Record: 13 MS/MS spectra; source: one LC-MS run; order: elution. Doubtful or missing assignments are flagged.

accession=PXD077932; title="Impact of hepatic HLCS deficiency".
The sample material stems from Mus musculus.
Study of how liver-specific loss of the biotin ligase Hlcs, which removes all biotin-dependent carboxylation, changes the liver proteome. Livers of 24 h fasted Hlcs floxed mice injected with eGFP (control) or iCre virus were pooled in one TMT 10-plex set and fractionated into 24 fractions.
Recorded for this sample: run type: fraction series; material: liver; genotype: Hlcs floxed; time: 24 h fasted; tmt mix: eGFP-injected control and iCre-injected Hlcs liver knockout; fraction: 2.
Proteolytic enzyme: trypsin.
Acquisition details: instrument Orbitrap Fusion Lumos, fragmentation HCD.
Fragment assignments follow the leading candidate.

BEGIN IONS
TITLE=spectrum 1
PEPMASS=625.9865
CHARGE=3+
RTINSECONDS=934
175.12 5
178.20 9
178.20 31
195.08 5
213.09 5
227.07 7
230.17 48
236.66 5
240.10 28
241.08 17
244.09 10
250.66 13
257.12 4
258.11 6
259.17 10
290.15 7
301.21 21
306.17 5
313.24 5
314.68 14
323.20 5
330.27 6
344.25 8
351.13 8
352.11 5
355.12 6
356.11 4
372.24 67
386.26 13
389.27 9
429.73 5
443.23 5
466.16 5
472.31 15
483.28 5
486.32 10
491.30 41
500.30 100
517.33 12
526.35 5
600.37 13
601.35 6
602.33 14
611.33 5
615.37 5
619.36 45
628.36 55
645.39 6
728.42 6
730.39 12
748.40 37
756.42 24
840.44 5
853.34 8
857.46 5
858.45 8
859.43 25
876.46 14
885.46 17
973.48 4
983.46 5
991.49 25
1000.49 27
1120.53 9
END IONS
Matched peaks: 491.30 -> y2 +K[TMT6plex]D, 619.36 -> y3 +Q, 748.40 -> y4 +E, 876.46 -> y5 +Q, 991.49 -> y6 +D, 1120.53 -> y7 +E, 301.21 -> b1 +[TMT6plex]-A, 372.24 -> b2 +A, 500.30 -> b3 +Q, 628.36 -> b4 +Q, 756.42 -> b5 +Q, 885.46 -> b6 +E, 1000.49 -> b7 +D, 601.35 -> y3-H2O, 602.33 -> y3-NH3, 730.39 -> y4-H2O, 858.45 -> y5-H2O, 859.43 -> y5-NH3, 429.73 -> y5-H2O 2+, 973.48 -> y6-H2O, 483.28 -> b3-NH3, 611.33 -> b4-NH3, 983.46 -> b7-NH3, 344.25 -> a2, 472.31 -> a3, 600.37 -> a4, 728.42 -> a5, 857.46 -> a6, 240.10 -> int(QE-H2O), 244.09 -> int(DQ), 257.12 -> int(QQ), 258.11 -> int(QE), 486.32 -> int(QK[TMT6plex]), 615.37 -> int(EQK[TMT6plex]), 230.17 -> intact tag
Plausible peptides:
1. [TMT6plex]-AAQQQEDQEQK[TMT6plex]D	0.99
Chemical formula: C71[13C]8H128N20[15N]2O30; Protein match: Immunoglobulin-binding protein 1 (Igbp1, Q61249); Species: Mus musculus; Specificity: one end was not made by the enzyme

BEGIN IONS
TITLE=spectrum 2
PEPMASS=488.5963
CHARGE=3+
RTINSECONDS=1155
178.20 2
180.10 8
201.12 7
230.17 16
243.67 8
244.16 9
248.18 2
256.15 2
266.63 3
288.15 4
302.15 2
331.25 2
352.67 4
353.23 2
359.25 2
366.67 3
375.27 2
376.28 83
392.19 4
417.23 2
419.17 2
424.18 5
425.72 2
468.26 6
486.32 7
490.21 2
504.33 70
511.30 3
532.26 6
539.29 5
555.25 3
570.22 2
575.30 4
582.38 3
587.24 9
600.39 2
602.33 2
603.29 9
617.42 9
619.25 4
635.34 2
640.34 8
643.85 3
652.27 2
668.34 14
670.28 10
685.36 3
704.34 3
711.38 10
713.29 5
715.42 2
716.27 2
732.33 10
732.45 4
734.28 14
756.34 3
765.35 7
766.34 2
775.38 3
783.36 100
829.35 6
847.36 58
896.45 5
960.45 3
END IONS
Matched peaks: 376.28 -> y1 +K[TMT6plex], 504.33 -> y2 +Q, 617.42 -> y3 +L, 732.45 -> y4 +D, 602.33 -> y8 2+, 417.23 -> b3 +LM[Oxidation]R, 532.26 -> b4 +D, 266.63 -> b4 2+, 603.29 -> b5 +A, 302.15 -> b5 2+, 732.33 -> b6 +E, 366.67 -> b6 2+, 847.36 -> b7 +D, 424.18 -> b7 2+, 960.45 -> b8 +L, 359.25 -> y1-NH3, 486.32 -> y2-H2O, 244.16 -> y2-NH3 2+, 600.39 -> y3-NH3, 715.42 -> y4-NH3, 353.23 -> b3-CH4SO, 468.26 -> b4-CH4SO, 539.29 -> b5-CH4SO, 668.34 -> b6-CH4SO, 783.36 -> b7-CH4SO, 829.35 -> b7-H2O, 896.45 -> b8-CH4SO, 575.30 -> a5, 704.34 -> a6, 419.17 -> int(M[Oxidation]RD), 490.21 -> int(M[Oxidation]RDA), 230.17 -> intact tag
Plausible peptides:
1. LM[Oxidation]RDAEDLQK[TMT6plex]	0.99
Chemical formula: C58[13C]4H107N16[15N]O21S; Protein match: Apolipoprotein E (Apoe, P08226); Species: Mus musculus

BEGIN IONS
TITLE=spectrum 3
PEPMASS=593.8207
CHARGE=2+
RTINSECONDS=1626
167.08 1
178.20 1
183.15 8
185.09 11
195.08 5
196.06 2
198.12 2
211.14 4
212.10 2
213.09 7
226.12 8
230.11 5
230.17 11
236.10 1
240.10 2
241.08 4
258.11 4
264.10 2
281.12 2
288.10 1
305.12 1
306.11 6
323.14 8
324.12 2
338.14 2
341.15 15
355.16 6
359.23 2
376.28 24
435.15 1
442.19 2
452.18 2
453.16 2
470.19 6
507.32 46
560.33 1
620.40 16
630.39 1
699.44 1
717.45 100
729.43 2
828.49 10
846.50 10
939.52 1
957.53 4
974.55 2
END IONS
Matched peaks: 376.28 -> y1 +K[TMT6plex], 507.32 -> y2 +M, 620.40 -> y3 +I, 717.45 -> y4 +P, 359.23 -> y4 2+, 846.50 -> y5 +E, 974.55 -> y6 +Q, 213.09 -> b2 +DP, 341.15 -> b3 +Q, 470.19 -> b4 +E, 699.44 -> y4-H2O, 828.49 -> y5-H2O, 957.53 -> y6-NH3, 195.08 -> b2-H2O, 323.14 -> b3-H2O, 324.12 -> b3-NH3, 452.18 -> b4-H2O, 453.16 -> b4-NH3, 185.09 -> a2, 442.19 -> a4, 183.15 -> int(PI-CO), 198.12 -> int(PQ-CO), 211.14 -> int(PI), 226.12 -> int(PQ), 230.11 -> int(QE-CO), 240.10 -> int(QE-H2O), 258.11 -> int(QE), 355.16 -> int(PQE), 230.17 -> intact tag
Plausible peptides:
1. DPQEPIMK[TMT6plex]	0.99
Chemical formula: C49[13C]4H88N11[15N]O16S; Protein match: Delta-1-pyrroline-5-carboxylate dehydrogenase, mitochondrial (Aldh4a1, Q8CHT0); Species: Mus musculus

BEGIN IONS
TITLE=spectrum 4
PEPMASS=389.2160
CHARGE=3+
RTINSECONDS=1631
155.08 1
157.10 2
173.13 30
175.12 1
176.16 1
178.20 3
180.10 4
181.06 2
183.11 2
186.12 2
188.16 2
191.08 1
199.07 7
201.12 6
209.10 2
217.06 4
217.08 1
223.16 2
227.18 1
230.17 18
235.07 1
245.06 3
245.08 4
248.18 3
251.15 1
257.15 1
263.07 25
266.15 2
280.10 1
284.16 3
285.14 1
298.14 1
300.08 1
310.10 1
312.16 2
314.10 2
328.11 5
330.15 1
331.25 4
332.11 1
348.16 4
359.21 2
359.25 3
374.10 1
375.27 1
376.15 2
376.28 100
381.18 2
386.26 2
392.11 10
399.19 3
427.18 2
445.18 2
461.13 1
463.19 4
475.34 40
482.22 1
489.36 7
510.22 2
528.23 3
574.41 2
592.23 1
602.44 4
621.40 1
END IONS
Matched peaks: 376.28 -> y1 +K[TMT6plex], 475.34 -> y2 +V, 574.41 -> y3 +V, 201.12 -> b2 +SL, 348.16 -> b3 +M[Oxidation], 463.19 -> b4 +D, 592.23 -> b5 +E, 359.25 -> y1-NH3, 183.11 -> b2-H2O, 284.16 -> b3-CH4SO, 330.15 -> b3-H2O, 399.19 -> b4-CH4SO, 445.18 -> b4-H2O, 528.23 -> b5-CH4SO, 173.13 -> a2, 217.08 -> int(DE-CO), 235.07 -> int(M[Oxidation]D-CO), 245.08 -> int(DE), 263.07 -> int(M[Oxidation]D), 374.10 -> int(M[Oxidation]DE-H2O), 376.15 -> int(LM[Oxidation]D), 392.11 -> int(M[Oxidation]DE), 230.17 -> intact tag
Plausible peptides:
1. SLM[Oxidation]DEVVK[TMT6plex]	0.99
Chemical formula: C47[13C]4H89N10[15N]O17S; Protein match: Phosphoglycerate kinase 1 (Pgk1, P09411); Species: Mus musculus

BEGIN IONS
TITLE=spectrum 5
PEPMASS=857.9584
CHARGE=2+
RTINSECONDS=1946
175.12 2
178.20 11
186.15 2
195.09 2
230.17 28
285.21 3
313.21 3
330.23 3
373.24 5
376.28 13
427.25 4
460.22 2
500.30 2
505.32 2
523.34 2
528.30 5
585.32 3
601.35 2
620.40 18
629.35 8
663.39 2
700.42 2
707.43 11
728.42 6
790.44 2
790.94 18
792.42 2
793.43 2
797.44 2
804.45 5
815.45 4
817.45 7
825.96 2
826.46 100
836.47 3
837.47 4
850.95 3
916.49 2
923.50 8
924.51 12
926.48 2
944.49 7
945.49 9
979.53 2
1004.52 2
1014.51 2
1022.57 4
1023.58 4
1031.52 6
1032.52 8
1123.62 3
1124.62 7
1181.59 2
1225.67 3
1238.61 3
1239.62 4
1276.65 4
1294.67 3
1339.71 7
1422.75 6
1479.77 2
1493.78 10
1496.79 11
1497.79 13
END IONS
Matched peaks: 376.28 -> y1 +K[TMT6plex], 523.34 -> y2 +F, 620.40 -> y3 +P, 707.43 -> y4 +S, 836.47 -> y5 +E, 923.50 -> y6 +S, 1022.57 -> y7 +V, 1123.62 -> y8 +T, 427.25 -> b2-CH4SO, 528.30 -> b3-CH4SO, 629.35 -> b4-CH4SO, 728.42 -> b5-CH4SO, 815.45 -> b6-CH4SO, 944.49 -> b7-CH4SO, 1031.52 -> b8-CH4SO, 825.96 -> precursor-CH4SO 2+, 230.17 -> intact tag, 1023.58 -> y7 M+1
Plausible peptides:
1. [TMT6plex]-M[Oxidation]NTTVSESPFK[TMT6plex]	0.90
Chemical formula: C69[13C]8H125N15[15N]2O24S; Protein match: Inorganic pyrophosphatase (Ppa1, Q9D819); Species: Mus musculus; Specificity: one end was not made by the enzyme

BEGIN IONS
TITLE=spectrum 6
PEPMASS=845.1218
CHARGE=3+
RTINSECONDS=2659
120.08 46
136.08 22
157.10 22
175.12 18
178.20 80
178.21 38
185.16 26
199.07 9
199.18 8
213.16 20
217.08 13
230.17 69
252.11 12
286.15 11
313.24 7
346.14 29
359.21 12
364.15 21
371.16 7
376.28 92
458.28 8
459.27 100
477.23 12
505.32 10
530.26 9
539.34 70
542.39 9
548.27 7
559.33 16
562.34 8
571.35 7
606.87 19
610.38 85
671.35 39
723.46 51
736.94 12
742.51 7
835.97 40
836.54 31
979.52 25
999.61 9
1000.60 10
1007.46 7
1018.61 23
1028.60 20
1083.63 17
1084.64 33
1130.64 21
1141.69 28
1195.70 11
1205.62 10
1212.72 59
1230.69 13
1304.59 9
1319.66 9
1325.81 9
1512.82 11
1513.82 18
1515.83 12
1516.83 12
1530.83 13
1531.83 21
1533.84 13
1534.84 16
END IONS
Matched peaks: 376.28 -> y1 +K[TMT6plex], 539.34 -> y2 +Y, 610.38 -> y3 +A, 723.46 -> y4 +I, 836.54 -> y5 +L, 999.61 -> y6 +Y, 213.16 -> b2 +VL, 979.52 -> b9, 1205.62 -> b11 +PE, 1319.66 -> b12 +N, 185.16 -> a2, 136.08 -> immonium Y, 230.17 -> intact tag, 1000.60 -> y6 M+1
Plausible peptides:
1. VLESVTVHNPENQSYLIAYK[TMT6plex]	0.99
Chemical formula: C112[13C]4H182N27[15N]O35; Protein match: Wings apart-like protein homolog (Wapl, Q65Z40); Species: Mus musculus

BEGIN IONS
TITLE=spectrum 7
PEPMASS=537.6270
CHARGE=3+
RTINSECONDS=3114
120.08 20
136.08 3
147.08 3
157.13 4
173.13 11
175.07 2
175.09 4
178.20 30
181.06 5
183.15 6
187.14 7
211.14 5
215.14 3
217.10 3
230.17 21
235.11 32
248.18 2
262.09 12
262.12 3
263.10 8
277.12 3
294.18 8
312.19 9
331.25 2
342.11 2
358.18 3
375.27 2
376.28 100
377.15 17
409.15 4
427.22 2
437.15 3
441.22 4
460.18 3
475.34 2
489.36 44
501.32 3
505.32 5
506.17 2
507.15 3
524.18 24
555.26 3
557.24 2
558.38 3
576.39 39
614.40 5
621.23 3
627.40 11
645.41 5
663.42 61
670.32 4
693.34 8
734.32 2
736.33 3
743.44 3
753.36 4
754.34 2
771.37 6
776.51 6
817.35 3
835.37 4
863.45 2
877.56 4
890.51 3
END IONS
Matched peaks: 376.28 -> y1 +K[TMT6plex], 489.36 -> y2 +L, 576.39 -> y3 +S, 663.42 -> y4 +S, 776.51 -> y5 +I, 877.56 -> y6 +T, 263.10 -> b2 +DF, 377.15 -> b3 +N, 524.18 -> b4 +M[Oxidation], 621.23 -> b5 +P, 734.32 -> b6 +L, 835.37 -> b7 +T, 558.38 -> y3-H2O, 645.41 -> y4-H2O, 460.18 -> b4-CH4SO, 506.17 -> b4-H2O, 507.15 -> b4-NH3, 557.24 -> b5-CH4SO, 670.32 -> b6-CH4SO, 771.37 -> b7-CH4SO, 817.35 -> b7-H2O, 235.11 -> a2, 147.08 -> int(SS-CO), 175.07 -> int(SS), 183.15 -> int(PL-CO), 187.14 -> int(LT-CO), 211.14 -> int(PL), 215.14 -> int(LT), 262.09 -> int(NM[Oxidation]), 262.12 -> int(FN), 294.18 -> int(PLT-H2O), 312.19 -> int(PLT), 358.18 -> int(M[Oxidation]PL), 409.15 -> int(FNM[Oxidation]), 120.08 -> immonium F, 230.17 -> intact tag
Plausible peptides:
1. DFNM[Oxidation]PLTISSLK[TMT6plex]	0.99
Chemical formula: C69[13C]4H120N15[15N]O22S; Protein match: PDZ and LIM domain protein 5 (Pdlim5, Q8CI51); Species: Mus musculus

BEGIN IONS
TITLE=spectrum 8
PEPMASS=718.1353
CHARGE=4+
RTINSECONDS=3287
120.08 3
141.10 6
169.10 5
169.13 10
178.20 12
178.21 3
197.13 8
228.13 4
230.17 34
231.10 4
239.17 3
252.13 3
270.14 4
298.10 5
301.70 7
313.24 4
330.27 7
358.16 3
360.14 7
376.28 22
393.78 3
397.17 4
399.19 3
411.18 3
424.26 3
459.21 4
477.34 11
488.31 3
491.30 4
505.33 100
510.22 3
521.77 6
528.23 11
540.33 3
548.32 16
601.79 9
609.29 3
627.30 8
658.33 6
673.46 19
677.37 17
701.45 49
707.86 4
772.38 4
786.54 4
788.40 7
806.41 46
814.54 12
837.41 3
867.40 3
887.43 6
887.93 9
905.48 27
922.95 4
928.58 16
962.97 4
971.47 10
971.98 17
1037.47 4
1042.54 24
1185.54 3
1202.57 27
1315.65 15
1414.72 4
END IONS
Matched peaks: 376.28 -> y1 +K[TMT6plex], 491.30 -> y2 +D, 548.32 -> y3 +G, 677.37 -> y4 +E, 806.41 -> y5 +E, 905.48 -> y6 +V, 1042.54 -> y7 +H, 521.77 -> y7 2+, 1202.57 -> y8 +C[Carbamidomethyl], 601.79 -> y8 2+, 1315.65 -> y9 +I, 658.33 -> y9 2+, 1414.72 -> y10 +V, 707.86 -> y10 2+, 772.38 -> y11 2+ +E, 887.43 -> y13 2+ +TE, 922.95 -> y14 2+ +A, 971.47 -> y15 2+ +P, 505.33 -> b2 +K[TMT6plex]F, 301.70 -> b3 2+ +P, 701.45 -> b4 +V, 814.54 -> b5 +L, 928.58 -> b6 +N, 788.40 -> y5-H2O, 1185.54 -> y8-NH3, 962.97 -> y15-NH3 2+, 488.31 -> b2-NH3, 540.33 -> b8-NH3 2+, 330.27 -> a1, 477.34 -> a2, 673.46 -> a4, 786.54 -> a5, 141.10 -> int(PA-CO), 169.10 -> int(PA), 169.13 -> int(PV-CO), 197.13 -> int(PV), 228.13 -> int(LN), 231.10 -> int(TE), 252.13 -> int(PAT-H2O), 270.14 -> int(PAT), 298.10 -> int(C[Carbamidomethyl]H), 358.16 -> int(EEV), 360.14 -> int(TEE), 397.17 -> int(C[Carbamidomethyl]HV), 399.19 -> int(PATE), 411.18 -> int(IC[Carbamidomethyl]H), 424.26 -> int(PVLN), 459.21 -> int(TEEV), 528.23 -> int(PATEE), 627.30 -> int(PATEEV), 120.08 -> immonium F, 230.17 -> intact tag, 887.93 -> y13 2+ M+1, 971.98 -> y15 2+ M+1
Plausible peptides:
1. K[TMT6plex]FPVLNPATEEVIC[Carbamidomethyl]HVEEGDK[TMT6plex]	0.98
Chemical formula: C122[13C]8H207N29[15N]2O39S

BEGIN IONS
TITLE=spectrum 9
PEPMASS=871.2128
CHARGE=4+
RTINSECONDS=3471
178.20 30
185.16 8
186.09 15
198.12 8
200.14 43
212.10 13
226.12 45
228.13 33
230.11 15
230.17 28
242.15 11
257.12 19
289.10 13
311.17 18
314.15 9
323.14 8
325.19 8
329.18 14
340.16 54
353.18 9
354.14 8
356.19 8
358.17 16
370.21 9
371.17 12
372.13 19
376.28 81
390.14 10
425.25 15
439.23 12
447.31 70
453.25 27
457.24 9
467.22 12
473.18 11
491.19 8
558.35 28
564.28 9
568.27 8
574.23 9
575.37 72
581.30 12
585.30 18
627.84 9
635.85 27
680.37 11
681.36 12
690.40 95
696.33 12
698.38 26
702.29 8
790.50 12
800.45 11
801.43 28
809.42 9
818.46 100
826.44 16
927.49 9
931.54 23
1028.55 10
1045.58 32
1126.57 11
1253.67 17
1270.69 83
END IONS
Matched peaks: 376.28 -> y1 +K[TMT6plex], 447.31 -> y2 +A, 575.37 -> y3 +Q, 690.40 -> y4 +D, 818.46 -> y5 +Q, 931.54 -> y6 +I, 1045.58 -> y7 +N, 1270.69 -> y9 +PQ, 635.85 -> y9 2+, 228.13 -> b2 +NL, 329.18 -> b3 +T, 457.24 -> b4 +Q, 585.30 -> b5 +Q, 698.38 -> b6 +L, 826.44 -> b7 +Q, 927.49 -> b8 +T, 558.35 -> y3-NH3, 800.45 -> y5-H2O, 801.43 -> y5-NH3, 1253.67 -> y9-NH3, 311.17 -> b3-H2O, 439.23 -> b4-H2O, 568.27 -> b5-NH3, 680.37 -> b6-H2O, 681.36 -> b6-NH3, 809.42 -> b7-NH3, 200.14 -> a2, 186.09 -> int(NA), 198.12 -> int(PQ-CO), 212.10 -> int(TQ-H2O), 226.12 -> int(PQ), 230.11 -> int(TQ), 242.15 -> int(QL), 257.12 -> int(QQ), 289.10 -> int(C[Carbamidomethyl]Q), 314.15 -> int(NAQ), 340.16 -> int(PQN), 356.19 -> int(QNI), 358.17 -> int(TQQ), 370.21 -> int(QQL), 371.17 -> int(NAQG), 372.13 -> int(TC[Carbamidomethyl]Q-H2O), 390.14 -> int(TC[Carbamidomethyl]Q), 453.25 -> int(LPQN), 491.19 -> int(QTTC[Carbamidomethyl]), 581.30 -> int(PQNIQ), 696.33 -> int(PQNIQD), 230.17 -> intact tag
Plausible peptides:
1. NLTQQLQTTC[Carbamidomethyl]QTVLVNAQGLPQNIQDQAK[TMT6plex]	0.99
Chemical formula: C144[13C]4H250N43[15N]O50S; Protein match: Perilipin-2 (Plin2, P43883); Species: Mus musculus

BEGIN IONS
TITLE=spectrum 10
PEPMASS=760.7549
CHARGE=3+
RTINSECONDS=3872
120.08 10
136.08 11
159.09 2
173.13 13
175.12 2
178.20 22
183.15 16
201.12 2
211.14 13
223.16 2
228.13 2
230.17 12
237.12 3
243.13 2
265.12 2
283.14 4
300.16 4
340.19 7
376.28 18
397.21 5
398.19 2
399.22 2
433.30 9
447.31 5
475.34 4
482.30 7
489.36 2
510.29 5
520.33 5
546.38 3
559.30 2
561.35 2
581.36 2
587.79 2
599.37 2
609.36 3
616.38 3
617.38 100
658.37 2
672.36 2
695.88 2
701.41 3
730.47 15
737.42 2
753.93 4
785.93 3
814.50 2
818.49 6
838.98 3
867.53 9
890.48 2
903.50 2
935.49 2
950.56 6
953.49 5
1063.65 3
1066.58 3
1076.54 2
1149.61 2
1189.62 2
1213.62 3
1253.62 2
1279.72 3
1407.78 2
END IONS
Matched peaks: 376.28 -> y1 +K[TMT6plex], 433.30 -> y2 +G, 520.33 -> y3 +S, 617.38 -> y4 +P, 730.47 -> y5 +L, 867.53 -> y6 +H, 672.36 -> y10 2+, 785.93 -> y12 2+ +VQ, 201.12 -> b2 +SI, 599.37 -> y4-H2O, 950.56 -> y7-CH4SO, 1063.65 -> y8-CH4SO, 1279.72 -> y10-CH4SO, 1407.78 -> y11-CH4SO, 753.93 -> y12-CH4SO 2+, 173.13 -> a2, 183.15 -> int(IP-CO), 211.14 -> int(IP), 228.13 -> int(VQ), 243.13 -> int(LE), 300.16 -> int(LEG), 340.19 -> int(PLE), 397.21 -> int(PLEG), 398.19 -> int(LM[Oxidation]H), 399.22 -> int(EGLV), 510.29 -> int(PLEGL), 609.36 -> int(PLEGLV), 230.17 -> intact tag
Plausible peptides:
1. SIPLEGLVQSELM[Oxidation]HLPSGK[TMT6plex]	0.99
Chemical formula: C98[13C]4H171N24[15N]O31S

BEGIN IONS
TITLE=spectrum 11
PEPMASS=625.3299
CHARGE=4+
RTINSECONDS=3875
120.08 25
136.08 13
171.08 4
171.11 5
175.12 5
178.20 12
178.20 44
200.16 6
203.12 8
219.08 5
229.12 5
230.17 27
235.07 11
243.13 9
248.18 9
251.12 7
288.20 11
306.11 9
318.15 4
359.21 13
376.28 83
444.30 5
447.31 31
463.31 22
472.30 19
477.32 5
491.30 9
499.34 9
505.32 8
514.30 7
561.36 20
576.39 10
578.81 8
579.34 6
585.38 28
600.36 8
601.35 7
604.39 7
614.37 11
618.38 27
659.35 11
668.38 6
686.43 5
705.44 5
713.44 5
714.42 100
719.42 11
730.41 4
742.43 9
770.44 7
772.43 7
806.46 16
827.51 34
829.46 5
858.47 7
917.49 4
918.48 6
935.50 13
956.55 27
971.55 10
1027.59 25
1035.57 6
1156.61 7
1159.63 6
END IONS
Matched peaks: 376.28 -> y1 +K[TMT6plex], 447.31 -> y2 +A, 561.36 -> y3 +N, 618.38 -> y4 +G, 719.42 -> y5 +T, 806.46 -> y6 +S, 935.50 -> y7 +E, 359.21 -> b1 +[TMT6plex]-E, 472.30 -> b2 +L, 585.38 -> b3 +L, 714.42 -> b4 +E, 827.51 -> b5 +L, 956.55 -> b6 +E, 1027.59 -> b7 +A, 601.35 -> y4-NH3, 917.49 -> y7-H2O, 918.48 -> y7-NH3, 1156.61 -> b8-H2O, 444.30 -> a2, 686.43 -> a4, 171.11 -> int(AV), 219.08 -> int(AM[Oxidation]), 229.12 -> int(VE), 235.07 -> int(M[Oxidation]S), 243.13 -> int(LE), 306.11 -> int(AM[Oxidation]S), 230.17 -> intact tag
Plausible peptides:
1. [TMT6plex]-ELLELEAM[Oxidation]SMAVESTGNAK[TMT6plex] via the M+1 peak	0.70
2. [TMT6plex]-ELLELEAMSM[Oxidation]AVESTGNAK[TMT6plex] via the M+1 peak	0.25
The fragments leave the site open.
Protein match: Major vault protein (Mvp, Q9EQK5); Species: Mus musculus

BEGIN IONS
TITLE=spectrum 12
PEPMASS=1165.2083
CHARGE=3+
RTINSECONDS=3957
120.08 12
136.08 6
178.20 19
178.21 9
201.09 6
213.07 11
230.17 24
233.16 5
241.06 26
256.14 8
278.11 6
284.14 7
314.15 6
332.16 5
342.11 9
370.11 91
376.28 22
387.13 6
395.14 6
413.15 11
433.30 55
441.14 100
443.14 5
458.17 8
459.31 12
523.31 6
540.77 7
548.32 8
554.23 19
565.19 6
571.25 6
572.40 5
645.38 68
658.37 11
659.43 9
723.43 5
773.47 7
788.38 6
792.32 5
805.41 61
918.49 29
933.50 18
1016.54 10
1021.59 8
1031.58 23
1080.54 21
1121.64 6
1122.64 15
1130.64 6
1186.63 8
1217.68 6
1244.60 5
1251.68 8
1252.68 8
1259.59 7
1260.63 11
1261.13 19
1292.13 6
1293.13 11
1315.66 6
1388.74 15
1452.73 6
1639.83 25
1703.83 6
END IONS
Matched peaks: 376.28 -> y1 +K[TMT6plex], 433.30 -> y2 +G, 548.32 -> y3 +D, 645.38 -> y4 +P, 805.41 -> y5 +C[Carbamidomethyl], 918.49 -> y6 +I, 1031.58 -> y7 +L, 1130.64 -> y8 +V, 1217.68 -> y9 +S, 278.11 -> b2 +NY, 565.19 -> b5 +DGD, 792.32 -> b7 +VQ, 788.38 -> y5-NH3, 136.08 -> immonium Y, 230.17 -> intact tag
Plausible peptides:
1. NYDGDVQSDSVAQGYGSLGMMTSVLIC[Carbamidomethyl]PDGK[TMT6plex]	0.90
Chemical formula: C144[13C]4H234N37[15N]O53S3; Protein match: Isocitrate dehydrogenase [NADP] cytoplasmic (Idh1, O88844); Species: Mus musculus

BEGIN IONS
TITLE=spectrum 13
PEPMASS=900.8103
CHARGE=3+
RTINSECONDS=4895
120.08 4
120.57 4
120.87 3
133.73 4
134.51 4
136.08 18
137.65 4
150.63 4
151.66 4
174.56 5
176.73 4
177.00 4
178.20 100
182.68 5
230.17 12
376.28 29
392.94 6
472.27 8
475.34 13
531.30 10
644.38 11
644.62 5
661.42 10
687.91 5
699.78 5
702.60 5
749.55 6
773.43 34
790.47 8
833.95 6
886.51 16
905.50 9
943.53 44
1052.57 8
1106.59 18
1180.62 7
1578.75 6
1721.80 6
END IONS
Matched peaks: 376.28 -> y1 +K[TMT6plex], 475.34 -> y2 +V, 661.42 -> y3 +W, 790.47 -> y4 +E, 905.50 -> y5 +D, 1052.57 -> y6 +F, 1180.62 -> y7 +Q, 531.30 -> b3 +[TMT6plex]-ETA, 644.38 -> b4 +I, 773.43 -> b5 +E, 886.51 -> b6 +L, 943.53 -> b7 +G, 1106.59 -> b8 +Y, 120.08 -> immonium F, 136.08 -> immonium Y, 230.17 -> intact tag
Plausible peptides:
1. [TMT6plex]-ETAIELGYLTAEQFDEWVK[TMT6plex]	0.99
Chemical formula: C119[13C]8H192N24[15N]2O38